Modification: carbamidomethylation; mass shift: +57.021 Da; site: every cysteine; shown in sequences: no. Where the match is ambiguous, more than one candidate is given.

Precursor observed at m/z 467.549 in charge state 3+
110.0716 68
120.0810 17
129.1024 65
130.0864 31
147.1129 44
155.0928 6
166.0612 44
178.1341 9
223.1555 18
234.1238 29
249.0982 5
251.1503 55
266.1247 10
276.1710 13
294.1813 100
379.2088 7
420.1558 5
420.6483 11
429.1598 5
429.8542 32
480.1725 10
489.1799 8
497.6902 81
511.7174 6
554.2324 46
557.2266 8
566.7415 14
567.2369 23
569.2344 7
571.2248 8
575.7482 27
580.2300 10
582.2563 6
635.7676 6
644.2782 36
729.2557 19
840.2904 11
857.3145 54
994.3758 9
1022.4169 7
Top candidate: IHQCRHCDFK (prob. 0.99)
Residues the ladder does not order: C4-H6, C7-D8
Labelled peaks:
  110.07 imm H
  120.08 imm F
  129.10 y1-H2O
  130.09 y1-NH3
  147.11 y1
  223.16 a2
  251.15 b2
  266.12 HQ internal
  276.17 y2-H2O
  294.18 y2
  379.21 b3
  429.85 y9^3
  511.72 y7^2
  554.23 b8^2
  566.74 y8-H2O^2
  567.24 y8-NH3^2
  569.23 y4
  575.75 y8^2
  582.26 HQCR internal
  635.77 y9-NH3^2
  644.28 y9^2

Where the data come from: Sampled organism(s): Homo sapiens. Sample conditions: strain: U2OS; treatment: hydroxyurea; time: 24 h; extract: His10-SUMO-2 conjugate purification (denaturing). For digestion, trypsin was used. Note that fragmentation was by HCD.